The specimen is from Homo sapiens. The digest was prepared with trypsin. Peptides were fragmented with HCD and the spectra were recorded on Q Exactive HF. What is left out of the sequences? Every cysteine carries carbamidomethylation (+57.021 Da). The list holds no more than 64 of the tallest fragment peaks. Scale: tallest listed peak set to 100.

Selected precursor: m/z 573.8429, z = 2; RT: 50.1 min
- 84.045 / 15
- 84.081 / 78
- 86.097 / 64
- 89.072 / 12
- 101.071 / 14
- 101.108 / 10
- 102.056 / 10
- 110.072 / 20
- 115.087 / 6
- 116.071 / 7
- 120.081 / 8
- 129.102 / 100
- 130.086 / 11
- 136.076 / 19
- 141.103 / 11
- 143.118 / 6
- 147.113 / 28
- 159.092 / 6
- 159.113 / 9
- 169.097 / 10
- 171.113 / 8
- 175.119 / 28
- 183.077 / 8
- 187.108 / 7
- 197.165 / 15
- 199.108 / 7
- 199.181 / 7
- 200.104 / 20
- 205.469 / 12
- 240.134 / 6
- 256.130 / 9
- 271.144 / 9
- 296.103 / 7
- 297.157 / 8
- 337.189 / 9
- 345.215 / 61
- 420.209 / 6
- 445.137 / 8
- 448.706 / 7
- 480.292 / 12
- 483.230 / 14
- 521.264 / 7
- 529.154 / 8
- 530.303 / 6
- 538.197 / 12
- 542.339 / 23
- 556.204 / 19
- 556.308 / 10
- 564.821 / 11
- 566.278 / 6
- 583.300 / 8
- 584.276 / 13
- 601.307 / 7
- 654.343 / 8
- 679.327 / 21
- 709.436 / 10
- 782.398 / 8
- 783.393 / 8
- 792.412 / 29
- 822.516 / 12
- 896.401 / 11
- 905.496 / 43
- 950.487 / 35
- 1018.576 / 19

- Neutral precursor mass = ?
  M = (m/z − 1.00728) × 2 = 1145.671 Da.

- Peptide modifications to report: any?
  No modification to report.

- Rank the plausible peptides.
  KLLLSATSGEK (99%)

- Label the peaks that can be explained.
  147.11 y1, 420.21 y4, 679.33 y7, 792.41 y8, 905.50 y9, 1018.58 y10, 129.10 y1-18, 130.09 y1-17, 101.11 a1, 84.05 Imm-E-18, 84.08 Imm-K-17, 86.10 Imm-L/I, 102.06 Imm-E

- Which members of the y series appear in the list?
  y1, y4, y7, y8, y9 and y10.

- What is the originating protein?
  RNA-binding protein 28 (RBM28, Q9NW13), residues 505 to 515.